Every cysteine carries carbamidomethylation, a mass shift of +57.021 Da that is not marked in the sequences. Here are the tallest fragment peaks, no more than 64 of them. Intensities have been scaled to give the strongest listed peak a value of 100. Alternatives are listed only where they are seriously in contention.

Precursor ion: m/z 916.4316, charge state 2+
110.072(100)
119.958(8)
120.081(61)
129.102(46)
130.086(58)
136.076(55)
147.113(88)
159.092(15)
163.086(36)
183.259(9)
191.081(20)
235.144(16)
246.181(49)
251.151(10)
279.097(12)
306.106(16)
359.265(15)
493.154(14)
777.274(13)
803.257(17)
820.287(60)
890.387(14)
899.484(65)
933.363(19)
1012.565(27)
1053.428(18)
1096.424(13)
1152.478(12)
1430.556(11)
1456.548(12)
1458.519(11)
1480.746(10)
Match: [+43.0058]-FDDDFHIYVYDLVK (probable, 85%)
Modifications: carbamylation on the N-terminus
Theoretical neutral mass: 1830.8465 Da
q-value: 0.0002
Fragment assignments: immonium H (110.072) | immonium F (120.081) | y1-H2O (129.102) | y1-NH3 (130.086) | immonium Y (136.076) | y1 (147.113) | a1 (163.086) | b1 (191.081) | y2 (246.181) | internal HI (251.151) | internal YD (279.097) | b2 (306.106) | y3 (359.265) | internal DDDF (493.154) | b6 (820.287) | y7 (899.484) | b7 (933.363) | y8 (1012.565) | b8 (1096.424)

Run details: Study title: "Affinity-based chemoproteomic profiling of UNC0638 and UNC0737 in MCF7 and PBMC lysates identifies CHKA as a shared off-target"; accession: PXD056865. The analysed material came from Homo sapiens. Sample details: strain: MCF7; material: whole cell lysate; extract: affinity pull-down on immobilised UNC0965 (biotinylated UNC0638). Digestion protease: trypsin. Acquisition instrument: Q Exactive. Charge deconvolution was applied to those fragments whose charge was readable.